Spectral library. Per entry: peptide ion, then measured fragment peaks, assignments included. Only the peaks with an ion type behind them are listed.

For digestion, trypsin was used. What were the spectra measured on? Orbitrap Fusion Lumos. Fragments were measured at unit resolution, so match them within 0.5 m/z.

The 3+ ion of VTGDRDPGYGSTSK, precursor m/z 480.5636
```
173.19 (8) "a_2"
201.19 (4) "b_2"
234.22 (3) "y_2"
335.24 (2) "y_3"
422.38 (2) "y_4"
534.50 (5) "y_10^2"
591.95 (2) "y_11^2"
620.51 (75) "y_12^2"
642.39 (4) "y_6"
644.37 (2) "b_6"
662.03 (9) "y_13-18^2"
671.06 (100) "y_13^2"
699.35 (5) "y_7"
796.40 (19) "y_8"
798.41 (3) "b_8"
```
Match probability: 0.99

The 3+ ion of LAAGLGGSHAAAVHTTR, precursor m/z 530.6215
```
185.11 (10) "b_2"
313.28 (3) "b_4"
398.34 (3) "a_5"
426.46 (6) "b_5"
469.46 (13) "y_15^3"
482.46 (4) "y_9^2"
514.31 (7) "y_4"
526.04 (3) "y_10^2"
554.41 (6) "y_11^2"
583.02 (40) "y_12^2"
613.42 (4) "y_5"
639.40 (7) "y_13^2"
668.11 (40) "y_14^2"
684.44 (6) "y_6"
703.63 (100) "y_15^2"
739.12 (47) "y_16^2"
755.47 (11) "y_7"
826.54 (9) "y_8"
963.57 (4) "y_9"
```
Match probability: 0.99

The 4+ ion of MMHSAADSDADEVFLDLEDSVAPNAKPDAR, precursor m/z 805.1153
```
246.21 (25) "y_2"
458.24 (27) "y_4"
563.35 (14) "y_11^2"
566.89 (25) "b_11^2"
586.40 (10) "y_5"
621.06 (20) "y_12^2"
629.40 (10) "b_6"
631.33 (19) "b_12^2"
657.59 (10) "y_6"
685.37 (23) "y_13^2"
742.19 (32) "y_14^2"
744.39 (14) "b_7"
799.65 (69) "y_15^2"
856.29 (58) "y_16^2"
868.51 (100) "y_8"
868.84 (14) "b_16^2"
929.75 (72) "y_17^2"
939.54 (64) "y_9"
946.45 (24) "b_9"
1017.40 (25) "b_10"
1038.59 (15) "y_10"
1125.63 (21) "y_11"
1132.47 (44) "b_11"
1240.67 (26) "y_12"
1261.49 (75) "b_12"
1360.59 (33) "b_13"
1369.76 (16) "y_13"
1507.68 (10) "b_14"
```
Match probability: 0.99

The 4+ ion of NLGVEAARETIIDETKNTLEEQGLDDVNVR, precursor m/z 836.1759
```
200.18 (28) "a_2"
228.13 (19) "b_2"
285.12 (13) "b_3"
487.35 (24) "y_4"
602.38 (27) "y_5"
717.34 (73) "y_6"
830.53 (27) "y_7"
887.48 (100) "y_8"
971.71 (14) "y_17-18^2"
980.76 (29) "y_17^2"
987.02 (30) "y_26^3"
998.50 (26) "y_9-17"
1015.57 (26) "y_9"
1039.03 (72) "y_28^3"
1099.77 (24) "b_20^2"
1126.67 (13) "a_11 or y_10-18"
1144.60 (24) "y_10"
1154.66 (44) "b_11"
1155.72 (12) "b_11 M+1"
1256.83 (20) "b_23^2"
1267.83 (24) "b_12"
1273.67 (27) "y_11"
1487.82 (14) "y_13"
1601.88 (14) "y_14"
```
Match probability: 0.99

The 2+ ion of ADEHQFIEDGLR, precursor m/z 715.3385
```
345.28 (29) "y_3"
425.25 (16) "a_4 or y_7^2"
453.23 (20) "b_4"
460.30 (11) "y_4"
558.02 (46) "y_9^2"
581.31 (29) "b_5"
589.33 (21) "y_5"
613.55 (22) "y_10-18^2"
622.53 (25) "y_10^2"
680.01 (13) "y_11^2"
700.46 (5) "a_6"
702.45 (34) "y_6"
706.66 (22) "parent-18^2"
728.41 (19) "b_6"
841.43 (9) "b_7"
849.47 (100) "y_7"
959.54 (11) "y_8-18"
960.57 (26) "y_8-17"
970.52 (7) "b_8"
977.52 (94) "y_8"
1085.45 (12) "b_9"
1114.59 (14) "y_9"
```
Match probability: 0.99